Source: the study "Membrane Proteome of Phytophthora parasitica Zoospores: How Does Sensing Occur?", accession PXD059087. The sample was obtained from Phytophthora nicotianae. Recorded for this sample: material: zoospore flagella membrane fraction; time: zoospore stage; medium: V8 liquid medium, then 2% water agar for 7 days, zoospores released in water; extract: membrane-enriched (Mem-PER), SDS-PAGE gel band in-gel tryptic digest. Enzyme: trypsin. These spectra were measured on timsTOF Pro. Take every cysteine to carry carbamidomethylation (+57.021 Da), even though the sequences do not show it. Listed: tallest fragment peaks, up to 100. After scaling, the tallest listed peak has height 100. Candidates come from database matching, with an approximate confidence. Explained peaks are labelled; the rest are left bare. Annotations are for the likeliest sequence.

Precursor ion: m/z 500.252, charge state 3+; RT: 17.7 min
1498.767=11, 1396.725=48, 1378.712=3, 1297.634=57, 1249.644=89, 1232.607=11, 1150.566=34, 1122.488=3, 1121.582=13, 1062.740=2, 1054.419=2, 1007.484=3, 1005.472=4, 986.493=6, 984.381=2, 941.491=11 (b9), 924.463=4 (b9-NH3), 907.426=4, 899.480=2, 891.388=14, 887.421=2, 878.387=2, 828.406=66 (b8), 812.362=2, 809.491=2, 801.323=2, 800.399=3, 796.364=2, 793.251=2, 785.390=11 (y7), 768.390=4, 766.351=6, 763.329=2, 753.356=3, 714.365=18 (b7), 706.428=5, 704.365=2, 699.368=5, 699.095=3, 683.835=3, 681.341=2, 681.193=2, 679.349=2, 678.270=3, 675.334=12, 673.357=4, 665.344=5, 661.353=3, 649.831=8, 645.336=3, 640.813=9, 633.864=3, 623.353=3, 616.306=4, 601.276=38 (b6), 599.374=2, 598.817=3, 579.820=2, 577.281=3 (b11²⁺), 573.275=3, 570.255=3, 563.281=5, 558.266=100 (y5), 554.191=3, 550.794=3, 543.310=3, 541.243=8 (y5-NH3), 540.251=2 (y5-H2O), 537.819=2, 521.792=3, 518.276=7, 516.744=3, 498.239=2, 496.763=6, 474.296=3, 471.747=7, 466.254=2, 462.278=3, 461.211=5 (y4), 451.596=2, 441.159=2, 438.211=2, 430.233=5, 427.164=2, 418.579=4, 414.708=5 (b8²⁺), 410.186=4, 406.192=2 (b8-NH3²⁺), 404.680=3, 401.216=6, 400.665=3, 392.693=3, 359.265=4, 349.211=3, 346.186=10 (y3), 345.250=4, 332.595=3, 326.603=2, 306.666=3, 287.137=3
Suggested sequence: YHGSGVLNLPDGNR
Match probability: 0.90
Next best: -
Modified residues: none
Monoisotopic mass: 1497.7324 Da
Share of listed intensity explained: 34%